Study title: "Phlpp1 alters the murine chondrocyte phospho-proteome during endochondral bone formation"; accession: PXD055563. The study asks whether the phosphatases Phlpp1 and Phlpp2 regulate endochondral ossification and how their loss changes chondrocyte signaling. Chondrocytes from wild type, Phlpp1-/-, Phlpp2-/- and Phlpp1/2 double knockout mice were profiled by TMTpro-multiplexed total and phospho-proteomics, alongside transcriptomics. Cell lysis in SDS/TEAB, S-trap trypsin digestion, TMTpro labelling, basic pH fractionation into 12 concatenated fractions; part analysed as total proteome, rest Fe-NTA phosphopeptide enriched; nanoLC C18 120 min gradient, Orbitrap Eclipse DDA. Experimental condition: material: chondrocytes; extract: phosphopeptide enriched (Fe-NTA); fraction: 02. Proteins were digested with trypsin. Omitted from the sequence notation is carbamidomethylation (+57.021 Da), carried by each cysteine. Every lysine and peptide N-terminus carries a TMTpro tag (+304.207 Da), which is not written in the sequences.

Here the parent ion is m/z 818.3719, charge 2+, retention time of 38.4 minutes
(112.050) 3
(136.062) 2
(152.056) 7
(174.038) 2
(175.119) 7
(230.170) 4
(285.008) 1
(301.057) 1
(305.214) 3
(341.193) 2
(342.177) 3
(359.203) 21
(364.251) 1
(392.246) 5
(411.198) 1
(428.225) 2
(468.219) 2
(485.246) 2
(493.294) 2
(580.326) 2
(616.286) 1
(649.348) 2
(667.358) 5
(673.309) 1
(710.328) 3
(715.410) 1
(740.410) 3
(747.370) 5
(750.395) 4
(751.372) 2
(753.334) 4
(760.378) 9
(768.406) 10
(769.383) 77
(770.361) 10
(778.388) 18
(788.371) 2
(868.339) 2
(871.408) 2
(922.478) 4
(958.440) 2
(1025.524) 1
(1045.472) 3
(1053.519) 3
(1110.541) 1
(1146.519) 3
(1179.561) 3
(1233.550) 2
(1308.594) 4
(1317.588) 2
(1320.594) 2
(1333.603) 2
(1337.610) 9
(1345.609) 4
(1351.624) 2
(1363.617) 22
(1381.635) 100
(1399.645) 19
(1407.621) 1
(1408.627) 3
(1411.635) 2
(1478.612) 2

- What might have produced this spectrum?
  STSSTPGMGS(ph)PSR
Estimated probability: 0.99

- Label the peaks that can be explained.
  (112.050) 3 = none
(136.062) 2 = none
(152.056) 7 = none
(174.038) 2 = none
(175.119) 7 = y1+
(230.170) 4 = none
(285.008) 1 = none
(301.057) 1 = none
(305.214) 3 = intact tag
(341.193) 2 = y3-H2O+
(342.177) 3 = y3-NH3+
(359.203) 21 = y3+
(364.251) 1 = a1+
(392.246) 5 = b1+
(411.198) 1 = none
(428.225) 2 = y4-H3PO4+
(468.219) 2 = none
(485.246) 2 = y5-H3PO4+
(493.294) 2 = b2+
(580.326) 2 = b3+
(616.286) 1 = y6-H3PO4+
(649.348) 2 = b4-H2O+
(667.358) 5 = b4+
(673.309) 1 = y7-H3PO4+
(710.328) 3 = none
(715.410) 1 = none
(740.410) 3 = a5+
(747.370) 5 = none
(750.395) 4 = b5-H2O+
(751.372) 2 = none
(753.334) 4 = none
(760.378) 9 = none
(768.406) 10 = b5+
(769.383) 77 = parent-H3PO4++
(770.361) 10 = y8-H3PO4+
(778.388) 18 = none
(788.371) 2 = none
(868.339) 2 = y8+
(871.408) 2 = y9-H3PO4+
(922.478) 4 = b7+
(958.440) 2 = y10-H3PO4+
(1025.524) 1 = a8+
(1045.472) 3 = y11-H3PO4+
(1053.519) 3 = b8+
(1110.541) 1 = b9+
(1146.519) 3 = y12-H3PO4+
(1179.561) 3 = b10-H3PO4+
(1233.550) 2 = none
(1308.594) 4 = none
(1317.588) 2 = none
(1320.594) 2 = none
(1333.603) 2 = none
(1337.610) 9 = none
(1345.609) 4 = none
(1351.624) 2 = none
(1363.617) 22 = none
(1381.635) 100 = none
(1399.645) 19 = none
(1407.621) 1 = none
(1408.627) 3 = none
(1411.635) 2 = none
(1478.612) 2 = none

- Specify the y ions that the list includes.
  y1, y3 and y8.

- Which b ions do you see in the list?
  b1, b2, b3, b4, b5, b7, b8 and b9.

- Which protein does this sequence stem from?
  Liprin-beta-1 (Ppfibp1, Q8C8U0), residues 346 to 358.